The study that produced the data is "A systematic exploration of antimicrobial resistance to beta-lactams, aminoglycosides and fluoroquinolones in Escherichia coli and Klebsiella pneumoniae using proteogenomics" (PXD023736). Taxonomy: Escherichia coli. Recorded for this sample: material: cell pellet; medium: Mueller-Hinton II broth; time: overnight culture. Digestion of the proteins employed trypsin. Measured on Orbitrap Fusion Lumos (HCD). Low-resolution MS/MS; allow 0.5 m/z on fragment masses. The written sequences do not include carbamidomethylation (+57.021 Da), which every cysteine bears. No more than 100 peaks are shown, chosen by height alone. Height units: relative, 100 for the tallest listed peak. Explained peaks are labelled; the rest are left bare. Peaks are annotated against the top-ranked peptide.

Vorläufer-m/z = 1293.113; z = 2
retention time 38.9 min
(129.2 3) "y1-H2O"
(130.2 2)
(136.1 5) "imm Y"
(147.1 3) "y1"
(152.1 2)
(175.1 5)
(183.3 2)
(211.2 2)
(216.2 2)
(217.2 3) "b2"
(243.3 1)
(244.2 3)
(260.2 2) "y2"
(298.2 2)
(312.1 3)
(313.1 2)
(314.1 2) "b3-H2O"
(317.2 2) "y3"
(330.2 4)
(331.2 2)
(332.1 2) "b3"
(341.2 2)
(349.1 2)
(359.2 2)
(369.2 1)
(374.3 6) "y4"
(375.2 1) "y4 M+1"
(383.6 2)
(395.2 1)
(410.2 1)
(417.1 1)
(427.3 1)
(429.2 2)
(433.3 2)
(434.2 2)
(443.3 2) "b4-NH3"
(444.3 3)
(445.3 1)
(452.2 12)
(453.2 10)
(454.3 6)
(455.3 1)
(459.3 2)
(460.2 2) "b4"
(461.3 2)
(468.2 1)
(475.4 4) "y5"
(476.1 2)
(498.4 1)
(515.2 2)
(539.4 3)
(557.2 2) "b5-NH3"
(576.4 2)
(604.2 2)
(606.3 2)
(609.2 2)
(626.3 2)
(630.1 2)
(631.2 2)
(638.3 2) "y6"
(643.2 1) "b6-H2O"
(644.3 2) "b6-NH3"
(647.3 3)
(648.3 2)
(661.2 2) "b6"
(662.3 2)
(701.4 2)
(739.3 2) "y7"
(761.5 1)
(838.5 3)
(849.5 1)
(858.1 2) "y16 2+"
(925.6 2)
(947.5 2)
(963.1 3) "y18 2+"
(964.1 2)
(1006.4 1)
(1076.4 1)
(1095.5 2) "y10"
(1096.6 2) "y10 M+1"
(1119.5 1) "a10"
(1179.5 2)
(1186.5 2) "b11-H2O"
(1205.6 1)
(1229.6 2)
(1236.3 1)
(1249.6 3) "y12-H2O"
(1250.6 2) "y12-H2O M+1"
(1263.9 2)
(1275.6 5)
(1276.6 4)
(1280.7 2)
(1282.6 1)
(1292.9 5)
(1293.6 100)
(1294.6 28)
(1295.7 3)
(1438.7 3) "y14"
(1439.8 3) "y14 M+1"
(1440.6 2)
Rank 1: TDDQNSPLYIGNGDRAETYTGGLK (near certain)
Modified residues: none; Calculated mass: 2584.2041 Da; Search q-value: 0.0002; Neutral mass: 2584.211 Da; Stretches of unproven order: T1-D2, N5-S6, P7-L8, Y9-I10, G11-D14, R15-E17